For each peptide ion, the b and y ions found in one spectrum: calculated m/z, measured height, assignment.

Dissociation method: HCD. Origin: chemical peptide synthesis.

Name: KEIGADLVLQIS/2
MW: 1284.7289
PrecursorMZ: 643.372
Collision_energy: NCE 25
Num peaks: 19
106.050 7 y(1)
219.134 54 y(2)
258.145 2 b(2)
347.193 15 y(3)
364.203 1 b(7)^2
371.229 5 b(3)
413.737 15 b(8)^2
428.250 1 b(4)
460.277 13 y(4)
470.279 33 b(9)^2
499.287 10 b(5)
534.308 68 b(10)^2
559.345 3 y(5)
590.850 35 b(11)^2
614.314 7 b(6)
727.398 15 b(7)
826.467 67 b(8)
939.551 36 b(9)
1067.609 100 b(10)

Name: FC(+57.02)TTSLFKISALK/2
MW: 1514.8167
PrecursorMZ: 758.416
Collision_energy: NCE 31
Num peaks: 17
147.113 54 y(1)
260.197 31 y(2)
308.106 82 b(2)
331.234 9 y(3)
409.154 14 b(3)
418.266 30 y(4)
531.350 27 y(5)
604.866 35 y(11)^2
659.445 25 y(6)
684.881 50 y(12)^2
806.513 55 y(7)
919.598 18 y(8)
1006.630 61 y(9)
1107.677 55 y(10)
1185.597 10 b(10)
1208.725 100 y(11)
1369.718 18 b(12)

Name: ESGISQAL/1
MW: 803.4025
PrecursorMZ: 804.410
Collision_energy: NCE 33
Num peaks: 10
132.102 38 y(1)
203.139 13 y(2)
217.082 17 b(2)
274.103 100 b(3)
331.198 19 y(3)
387.187 40 b(4)
418.230 26 y(4)
474.219 15 b(5)
602.278 23 b(6)
673.315 34 b(7)

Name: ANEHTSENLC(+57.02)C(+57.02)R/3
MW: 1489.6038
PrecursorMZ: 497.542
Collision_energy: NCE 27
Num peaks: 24
175.119 4 y(1)
186.087 5 b(2)
248.094 7 y(3)^2
304.636 9 y(4)^2
335.150 31 y(2)
361.657 2 y(5)^2
385.159 3 b(7)^2
442.181 9 b(8)^2
452.189 3 b(4)
495.180 100 y(3)
498.723 8 b(9)^2
553.237 4 b(5)
588.748 2 y(9)^2
608.264 27 y(4)
640.269 4 b(6)
653.269 4 y(10)^2
710.291 6 y(11)^2
722.307 14 y(5)
769.311 13 b(7)
851.350 1 y(6)
883.354 30 b(8)
938.382 1 y(7)
996.438 4 b(9)
1039.430 2 y(8)

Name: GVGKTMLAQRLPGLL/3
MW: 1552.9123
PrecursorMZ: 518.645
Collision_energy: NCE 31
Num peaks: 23
132.102 87 y(1)
157.097 7 b(2)
245.186 10 y(2)
342.214 7 b(4)
399.260 16 y(4)
443.261 5 b(5)
443.744 2 b(9)^2
512.344 2 y(5)
521.795 20 b(10)^2
574.302 9 b(6)
578.337 27 b(11)^2
606.860 1 y(11)^2
626.863 6 b(12)^2
655.374 100 b(13)^2
668.445 7 y(6)
687.386 8 b(7)
699.419 9 y(13)^2
711.916 57 b(14)^2
796.504 12 y(7)
867.541 9 y(8)
886.482 2 b(9)
1155.667 2 b(11)
1309.741 1 b(13)

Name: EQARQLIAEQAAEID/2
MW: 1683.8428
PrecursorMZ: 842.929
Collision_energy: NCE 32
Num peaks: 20
134.045 15 y(1)
247.129 34 y(2)
258.108 19 b(2)
329.146 41 b(3)
420.240 10 b(7)^2
455.759 16 b(8)^2
485.247 7 b(4)
520.280 27 b(9)^2
584.309 56 b(10)^2
613.305 9 b(5)
619.828 75 b(11)^2
655.347 10 b(12)^2
726.389 31 b(6)
839.473 100 b(7)
910.510 61 b(8)
1039.553 63 b(9)
1167.612 30 b(10)
1238.649 23 b(11)
1309.686 24 b(12)
1438.729 33 b(13)

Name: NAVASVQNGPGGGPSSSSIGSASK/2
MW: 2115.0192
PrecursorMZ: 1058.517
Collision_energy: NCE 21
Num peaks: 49
147.113 7 y(1)
186.087 8 b(2)
234.145 31 y(2)
285.156 36 b(3)
305.182 22 y(3)
356.193 39 b(4)
392.214 17 y(4)
443.225 18 b(5)
449.235 100 y(5)
542.293 29 b(6)
562.320 18 y(6)
649.352 24 y(7)
670.352 31 b(7)
723.845 3 y(17)^2
736.384 28 y(8)
784.395 46 b(8)
787.874 14 y(18)^2
823.416 26 y(9)
837.408 17 y(19)^2
841.416 44 b(9)
880.924 53 y(20)^2
910.448 4 y(10)
916.443 74 y(21)^2
938.469 4 b(10)
965.977 54 y(22)^2
995.490 10 b(11)
1001.495 12 y(23)^2
1007.500 44 y(11)
1052.512 22 b(12)
1064.522 43 y(12)
1109.533 22 b(13)
1121.543 28 y(13)
1178.565 7 y(14)
1275.618 81 y(15)
1293.618 7 b(15)
1332.639 93 y(16)
1380.650 7 b(16)
1446.682 68 y(17)
1467.682 10 b(17)
1554.714 8 b(18)
1574.740 72 y(18)
1667.798 33 b(19)
1673.809 14 y(19)
1724.820 7 b(20)
1760.841 26 y(20)
1811.852 7 b(21)
1831.878 18 y(21)
1882.889 8 b(22)
1969.921 3 b(23)

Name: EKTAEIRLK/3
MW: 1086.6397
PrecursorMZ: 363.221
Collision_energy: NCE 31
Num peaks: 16
147.113 54 y(1)
258.145 11 b(2)
260.197 14 y(2)
265.195 71 y(4)^2
329.716 17 y(5)^2
359.193 12 b(3)
365.235 47 y(6)^2
414.732 4 b(7)^2
415.758 59 y(7)^2
430.230 3 b(4)
471.274 16 b(8)^2
479.806 7 y(8)^2
529.382 80 y(4)
658.425 100 y(5)
729.462 42 y(6)
830.509 8 y(7)

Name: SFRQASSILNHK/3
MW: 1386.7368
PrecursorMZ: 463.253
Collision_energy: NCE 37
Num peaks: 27
147.113 24 y(1)
196.108 3 b(3)^2
235.108 8 b(2)
256.153 8 y(4)^2
260.137 12 b(4)^2
284.172 100 y(2)
295.656 6 b(5)^2
312.695 6 y(5)^2
339.172 6 b(6)^2
356.211 5 y(6)^2
382.688 1 b(7)^2
391.209 63 b(3)
398.215 64 y(3)
399.727 2 y(7)^2
511.299 95 y(4)
519.267 52 b(4)
577.325 5 y(10)^2
590.305 53 b(5)
624.383 25 y(5)
650.860 3 y(11)^2
677.337 29 b(6)
711.415 27 y(6)
764.369 62 b(7)
798.447 7 y(7)
877.453 8 b(8)
990.537 2 b(9)
1104.580 3 b(10)

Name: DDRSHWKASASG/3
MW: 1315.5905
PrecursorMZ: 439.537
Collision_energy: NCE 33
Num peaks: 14
163.071 100 y(2)
231.061 2 b(2)
306.130 20 b(5)^2
387.162 6 b(3)
463.217 15 b(7)^2
474.194 8 b(4)
498.736 29 b(8)^2
542.252 34 b(9)^2
577.771 44 b(10)^2
611.253 62 b(5)
621.286 12 b(11)^2
706.352 5 y(7)
797.333 30 b(6)
925.427 2 b(7)

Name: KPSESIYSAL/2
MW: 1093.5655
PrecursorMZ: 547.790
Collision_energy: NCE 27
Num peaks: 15
132.102 69 y(1)
203.139 55 y(2)
226.155 3 b(2)
290.171 15 y(3)
403.208 5 b(7)^2
442.230 4 b(4)
446.724 11 b(8)^2
453.234 7 y(4)
482.243 4 b(9)^2
529.262 5 b(5)
642.346 48 b(6)
782.393 13 y(7)
805.409 56 b(7)
892.441 78 b(8)
963.478 100 b(9)

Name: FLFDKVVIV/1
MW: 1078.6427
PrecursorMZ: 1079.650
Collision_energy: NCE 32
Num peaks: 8
261.160 40 b(2)
408.228 12 b(3)
523.255 26 b(4)
651.350 32 b(5)
672.429 1 y(6)
750.419 100 b(6)
849.487 61 b(7)
962.571 22 b(8)

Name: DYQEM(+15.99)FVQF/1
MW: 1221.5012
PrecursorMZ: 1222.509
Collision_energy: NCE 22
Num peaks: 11
294.145 3 y(2)
407.156 3 b(3)
536.199 8 b(4)
540.282 3 y(4)
683.234 27 b(5)
687.317 10 y(5)
816.360 6 y(6)
830.303 62 b(6)
929.371 100 b(7)
944.418 5 y(7)
1057.430 31 b(8)